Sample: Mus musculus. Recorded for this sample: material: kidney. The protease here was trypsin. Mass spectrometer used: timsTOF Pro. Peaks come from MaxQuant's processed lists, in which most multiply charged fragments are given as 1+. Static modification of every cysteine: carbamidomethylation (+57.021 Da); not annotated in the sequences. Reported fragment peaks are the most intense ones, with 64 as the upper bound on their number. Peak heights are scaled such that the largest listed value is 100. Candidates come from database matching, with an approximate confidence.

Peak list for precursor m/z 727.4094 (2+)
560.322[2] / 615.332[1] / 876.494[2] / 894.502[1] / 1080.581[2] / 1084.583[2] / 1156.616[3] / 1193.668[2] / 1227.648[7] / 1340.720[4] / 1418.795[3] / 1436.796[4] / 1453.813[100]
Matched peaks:
- y4, 560.322
- y9, 1156.616
- y10 +A, 1227.648
- y11 +I, 1340.720
- b8, 894.502
- b9 +W, 1080.581
- b10 +L, 1193.668
- b8-H2O, 876.494
- precursor, 1453.813
Best candidate: LIASGHTK(hib)WLNK
Match confidence: very likely
Alternatives: none
Mods: hydroxyisobutyrylation on K8; Chemical formula: C67H108N18O18; Precursor mass error: -3.2 ppm; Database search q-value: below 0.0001; Species: Mus musculus; Measured neutral mass: 1452.804 Da; Order not shown by the fragments: S4-K8, N11-K12